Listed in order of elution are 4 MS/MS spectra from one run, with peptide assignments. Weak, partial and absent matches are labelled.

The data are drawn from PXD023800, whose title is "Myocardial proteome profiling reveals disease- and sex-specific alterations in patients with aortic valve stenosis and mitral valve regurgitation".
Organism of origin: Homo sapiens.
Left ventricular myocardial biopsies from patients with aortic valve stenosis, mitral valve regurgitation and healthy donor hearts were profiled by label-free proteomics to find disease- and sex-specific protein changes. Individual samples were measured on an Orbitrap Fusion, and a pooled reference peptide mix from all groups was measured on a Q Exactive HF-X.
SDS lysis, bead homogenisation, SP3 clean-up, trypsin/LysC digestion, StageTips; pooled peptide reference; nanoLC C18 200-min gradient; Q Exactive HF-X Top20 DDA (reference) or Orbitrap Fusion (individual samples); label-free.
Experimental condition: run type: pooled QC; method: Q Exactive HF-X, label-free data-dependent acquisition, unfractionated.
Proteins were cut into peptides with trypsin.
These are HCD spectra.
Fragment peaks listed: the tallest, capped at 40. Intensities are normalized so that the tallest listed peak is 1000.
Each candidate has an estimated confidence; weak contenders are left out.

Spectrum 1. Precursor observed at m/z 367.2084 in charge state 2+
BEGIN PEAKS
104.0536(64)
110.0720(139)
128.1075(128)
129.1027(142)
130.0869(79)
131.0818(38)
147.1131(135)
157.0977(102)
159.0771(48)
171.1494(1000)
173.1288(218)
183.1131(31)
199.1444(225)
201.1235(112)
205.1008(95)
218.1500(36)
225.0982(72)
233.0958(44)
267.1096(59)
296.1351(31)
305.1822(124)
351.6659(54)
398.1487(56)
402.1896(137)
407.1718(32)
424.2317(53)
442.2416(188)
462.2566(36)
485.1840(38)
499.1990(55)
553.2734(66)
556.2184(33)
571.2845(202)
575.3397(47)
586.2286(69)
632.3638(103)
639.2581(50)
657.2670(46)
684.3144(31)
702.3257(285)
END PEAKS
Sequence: TGLESVK
Match probability: 0.80
Neutral mass: 732.402 Da
Peak labels: y1-H2O+ = 129.1027, y1-NH3+ = 130.0869, a2+ = 131.0818, y1+ = 147.1131, b2+ = 159.0771, y4+ = 462.2566, y5+ = 575.3397, y6+ = 632.3638

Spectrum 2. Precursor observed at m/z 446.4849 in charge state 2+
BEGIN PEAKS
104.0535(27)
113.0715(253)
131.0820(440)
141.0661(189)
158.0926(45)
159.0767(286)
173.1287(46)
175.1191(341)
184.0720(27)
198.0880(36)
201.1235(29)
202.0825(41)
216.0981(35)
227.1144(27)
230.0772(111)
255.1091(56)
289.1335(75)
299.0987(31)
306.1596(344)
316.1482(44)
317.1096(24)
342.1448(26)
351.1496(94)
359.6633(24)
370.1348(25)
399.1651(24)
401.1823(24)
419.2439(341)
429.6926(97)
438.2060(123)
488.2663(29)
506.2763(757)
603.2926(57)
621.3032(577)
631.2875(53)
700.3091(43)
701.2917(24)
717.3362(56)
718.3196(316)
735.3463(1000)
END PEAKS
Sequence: unassigned
Neutral mass: 890.955 Da

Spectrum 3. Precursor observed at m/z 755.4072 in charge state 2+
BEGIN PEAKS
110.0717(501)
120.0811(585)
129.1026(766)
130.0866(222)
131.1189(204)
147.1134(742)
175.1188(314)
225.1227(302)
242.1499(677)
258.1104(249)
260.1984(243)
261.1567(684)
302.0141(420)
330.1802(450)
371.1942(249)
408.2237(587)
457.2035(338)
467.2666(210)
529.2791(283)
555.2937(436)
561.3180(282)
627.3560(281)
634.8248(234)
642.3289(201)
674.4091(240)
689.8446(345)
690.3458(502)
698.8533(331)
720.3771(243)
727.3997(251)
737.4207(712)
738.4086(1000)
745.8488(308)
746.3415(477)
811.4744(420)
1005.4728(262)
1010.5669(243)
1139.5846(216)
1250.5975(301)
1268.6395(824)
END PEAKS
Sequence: IQEEAQHLTEAIK
Match probability: 0.90
Mods: none
Precursor mass error: +10.8 ppm
Explained intensity: 49%
Protein: Cytochrome P450 2J2 (CYP2J2, P51589)
Position in protein: 159-171
Neutral mass: 1508.800 Da
Peak labels: immonium H = 110.0717, y1-H2O+ = 129.1026, y1-NH3+ = 130.0866, y1+ = 147.1134, b2-NH3+ = 225.1227, b2+ = 242.1499, internal QE = 258.1104, y2+ = 260.1984, b3+ = 371.1942, y5+ = 561.3180, y11++ = 634.8248, y6+ = 674.4091, y12-H2O++ = 689.8446, y12-NH3++ = 690.3458, y12++ = 698.8533, y7+ = 811.4744, y9+ = 1010.5669, y10+ = 1139.5846, b11+ = 1250.5975, y11+ = 1268.6395

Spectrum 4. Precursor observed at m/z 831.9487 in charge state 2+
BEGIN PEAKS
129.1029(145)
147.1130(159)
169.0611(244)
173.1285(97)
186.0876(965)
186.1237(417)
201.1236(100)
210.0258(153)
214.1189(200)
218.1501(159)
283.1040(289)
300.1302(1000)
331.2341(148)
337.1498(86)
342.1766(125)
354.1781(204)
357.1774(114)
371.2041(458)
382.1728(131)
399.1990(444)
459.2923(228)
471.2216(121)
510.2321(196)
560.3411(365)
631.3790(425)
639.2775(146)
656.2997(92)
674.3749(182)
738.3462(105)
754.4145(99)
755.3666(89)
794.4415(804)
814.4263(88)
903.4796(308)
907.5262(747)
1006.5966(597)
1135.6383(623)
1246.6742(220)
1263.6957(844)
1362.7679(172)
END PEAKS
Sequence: no peptide assigned
Neutral mass: 1661.883 Da